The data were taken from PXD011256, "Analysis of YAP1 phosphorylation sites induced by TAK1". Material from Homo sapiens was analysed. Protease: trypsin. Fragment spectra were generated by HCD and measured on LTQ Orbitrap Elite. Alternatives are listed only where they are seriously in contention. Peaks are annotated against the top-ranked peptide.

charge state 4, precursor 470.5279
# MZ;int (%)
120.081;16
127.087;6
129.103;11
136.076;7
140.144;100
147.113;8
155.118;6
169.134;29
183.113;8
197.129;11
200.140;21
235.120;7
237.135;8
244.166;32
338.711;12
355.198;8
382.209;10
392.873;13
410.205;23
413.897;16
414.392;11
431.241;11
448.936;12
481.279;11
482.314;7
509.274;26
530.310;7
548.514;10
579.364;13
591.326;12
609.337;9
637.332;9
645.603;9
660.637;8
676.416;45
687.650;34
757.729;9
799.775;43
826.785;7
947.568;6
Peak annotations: y1-H2O (129.103), y1 (147.113), a2 (200.140), y6(2+) (338.711), int. PVTG (355.198), int. PPSGA (410.205), int. PPHV (431.241), a5 (481.279), y4 (482.314), b5 (509.274), int. PPHVV (530.310), y5 (579.364), a7 (609.337), b7 (637.332), y6 (676.416), y9 (947.568)
Proposed sequence: NLPPSGAVPVTGIPPHVVK
Assignment confidence: 90%
Other candidates: none found
Calculated mass: 1878.0727 Da
Precursor mass error: +5.2 ppm
Intensity explained: 35%
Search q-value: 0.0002
Source protein: Ras GTPase-activating protein-binding protein 1 (G3BP1, Q13283)
Protein positions: 258-276
Taxon: Homo sapiens
Observed mass: 1878.082 Da